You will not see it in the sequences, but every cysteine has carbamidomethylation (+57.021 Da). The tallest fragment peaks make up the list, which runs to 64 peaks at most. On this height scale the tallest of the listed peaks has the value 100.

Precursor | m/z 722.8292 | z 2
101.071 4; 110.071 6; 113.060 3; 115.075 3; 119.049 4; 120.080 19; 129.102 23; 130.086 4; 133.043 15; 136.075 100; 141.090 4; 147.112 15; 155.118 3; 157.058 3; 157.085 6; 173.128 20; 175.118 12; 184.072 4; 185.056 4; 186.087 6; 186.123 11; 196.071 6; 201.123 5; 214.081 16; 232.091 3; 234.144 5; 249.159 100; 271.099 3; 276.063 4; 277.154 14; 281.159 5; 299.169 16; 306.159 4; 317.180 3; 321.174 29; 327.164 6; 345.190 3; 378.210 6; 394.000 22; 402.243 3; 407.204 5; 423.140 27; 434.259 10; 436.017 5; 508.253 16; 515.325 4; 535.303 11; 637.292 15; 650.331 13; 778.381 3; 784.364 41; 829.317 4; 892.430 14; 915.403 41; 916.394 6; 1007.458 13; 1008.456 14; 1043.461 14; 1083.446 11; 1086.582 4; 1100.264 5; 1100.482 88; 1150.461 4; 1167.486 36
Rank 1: GSSIGQMFETTMR, 0.99
PTMs: none; Precursor mass error: -3.3 ppm; Matched intensity: 34%; Precursor neutral mass: 1443.644 Da; Residues whose order the peaks leave open: G1-S3
Fragment matches: [(101.07, "immonium Q"), (120.08, "immonium F"), (175.12, "y1"), (214.08, "b3-H2O"), (232.09, "b3"), (299.17, "internal-IGQ"), (306.16, "y2"), (327.16, "b4-H2O"), (407.20, "y3"), (508.25, "y4"), (637.29, "y5"), (784.36, "y6"), (915.40, "y7"), (1043.46, "y8"), (1083.45, "y9-NH3"), (1100.48, "y9")]

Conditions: The study's record names Aedes aegypti and Dengue virus. Digest: trypsin.